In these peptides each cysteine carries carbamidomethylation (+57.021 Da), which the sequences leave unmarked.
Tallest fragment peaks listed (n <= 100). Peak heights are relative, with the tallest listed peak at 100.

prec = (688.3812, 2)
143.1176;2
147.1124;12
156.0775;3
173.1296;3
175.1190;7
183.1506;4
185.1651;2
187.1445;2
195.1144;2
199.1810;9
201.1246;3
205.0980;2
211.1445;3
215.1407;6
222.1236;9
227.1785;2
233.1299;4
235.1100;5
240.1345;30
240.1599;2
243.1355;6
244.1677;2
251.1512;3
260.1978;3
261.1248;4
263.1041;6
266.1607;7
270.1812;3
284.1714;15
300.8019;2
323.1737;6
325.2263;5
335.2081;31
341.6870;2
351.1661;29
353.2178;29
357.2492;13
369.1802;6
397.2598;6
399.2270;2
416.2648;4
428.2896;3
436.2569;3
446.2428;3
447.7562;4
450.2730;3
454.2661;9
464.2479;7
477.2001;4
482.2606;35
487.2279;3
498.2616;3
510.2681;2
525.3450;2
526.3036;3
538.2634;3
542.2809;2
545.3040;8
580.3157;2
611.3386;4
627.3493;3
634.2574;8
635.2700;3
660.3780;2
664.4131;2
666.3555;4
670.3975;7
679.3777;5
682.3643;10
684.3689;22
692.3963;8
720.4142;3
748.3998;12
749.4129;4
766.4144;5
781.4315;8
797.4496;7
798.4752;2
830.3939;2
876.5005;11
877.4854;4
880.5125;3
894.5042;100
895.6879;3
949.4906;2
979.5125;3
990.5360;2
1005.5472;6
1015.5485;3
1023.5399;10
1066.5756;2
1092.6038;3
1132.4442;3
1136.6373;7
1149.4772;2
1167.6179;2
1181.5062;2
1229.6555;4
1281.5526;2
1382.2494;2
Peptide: (pyro)-QKLEPLGTELHK (confident, 99%)
Modified residues: cyclisation to pyroglutamate on the N-terminus
Theoretical neutral mass: 1374.7507 Da
Matched intensity: 62%
Cleavages seen: 10 of 11
Species: Rattus norvegicus
Neutral mass: 1374.748 Da
Order not shown by the fragments: Q1-K2
Matched peaks: y8 894.5042 | b4 482.2606 | b3-18 335.2081 | b2 240.1345 | b3 353.2178 | y6 684.3689 | y2 284.1714 | y1 147.1124 | y8-18 876.5005 | y9 1023.5399 | b2-18 222.1236 | a4 454.2661 | b6 692.3963 | y10 1136.6373 | y2-18 266.1607 | y7 797.4496 | b4-18 464.2479 | y9-18 1005.5472 | internal LE 243.1355 | internal LE-28 215.1407 | y3 397.2598 | precursor-18^2 679.3777 | a3 325.2263 | b11 1229.6555 | y8-17 877.4854 | y8^2 447.7562 | y6-18 666.3555 | b7 749.4129 | internal PL-28 183.1506 | internal PLGTEL 611.3386 | y5 627.3493 | internal LH 251.1512 | y4 526.3036 | b9 979.5125 | internal PL 211.1445 | b10 1092.6038 | y7^2 399.2270

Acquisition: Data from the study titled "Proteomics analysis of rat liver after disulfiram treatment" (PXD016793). Source organism: Rattus norvegicus. Conditions of this sample: strain: Sprague-Dawley; material: liver; treatment: disulfiram; dose: 100 mg/kg body weight; medium: standard diet; time: 12 weeks. The peptides result from digestion with trypsin. Tandem mass spectra were obtained on Q Exactive by means of HCD fragmentation.